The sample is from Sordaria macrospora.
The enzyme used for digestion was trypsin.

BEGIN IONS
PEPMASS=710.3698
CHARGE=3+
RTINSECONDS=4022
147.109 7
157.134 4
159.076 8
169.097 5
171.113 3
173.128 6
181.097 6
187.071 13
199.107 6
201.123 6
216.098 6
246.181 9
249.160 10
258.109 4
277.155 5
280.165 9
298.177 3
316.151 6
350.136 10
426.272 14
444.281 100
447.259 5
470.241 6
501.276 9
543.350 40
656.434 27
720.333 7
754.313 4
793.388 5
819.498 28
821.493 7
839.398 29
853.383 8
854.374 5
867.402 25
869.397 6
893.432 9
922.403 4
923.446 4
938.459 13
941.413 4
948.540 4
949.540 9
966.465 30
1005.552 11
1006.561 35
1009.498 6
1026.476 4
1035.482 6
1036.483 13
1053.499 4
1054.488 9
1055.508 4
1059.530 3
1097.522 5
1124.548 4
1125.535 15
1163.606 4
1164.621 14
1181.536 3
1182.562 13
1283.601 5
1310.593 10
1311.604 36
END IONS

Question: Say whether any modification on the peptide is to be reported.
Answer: Modifications to report: none.

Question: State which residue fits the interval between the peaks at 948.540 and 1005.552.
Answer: The peaks are 57.012 apart, matching glycine (G) with residue mass 57.021.

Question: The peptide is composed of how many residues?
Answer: The peptide has 19 residues.

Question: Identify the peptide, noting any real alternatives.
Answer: IGDDRYFVSAGEYIVPTVK
Confidence: 99%
Also possible: none in contention

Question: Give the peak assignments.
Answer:
159.076	internal SA
171.113	b2
173.128	internal TV-28
181.097	internal PT-18
187.071	internal GE
199.107	internal PT
201.123	internal TV
216.098	internal SAG
246.181	y2
249.160	internal YI-28
258.109	internal AGE
277.155	internal YI
280.165	internal VPT-18
298.177	internal VPT
350.136	internal GEY
426.272	y4-18
444.281	y4
543.350	y5
656.434	y6
720.333	b6
819.498	y7
839.398	a7
867.402	b7
948.540	y8
966.465	b8
1005.552	y9
1035.482	b9-18
1053.499	b9
1310.593	b12

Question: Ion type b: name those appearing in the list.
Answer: b2, b6, b7, b8, b9 and b12.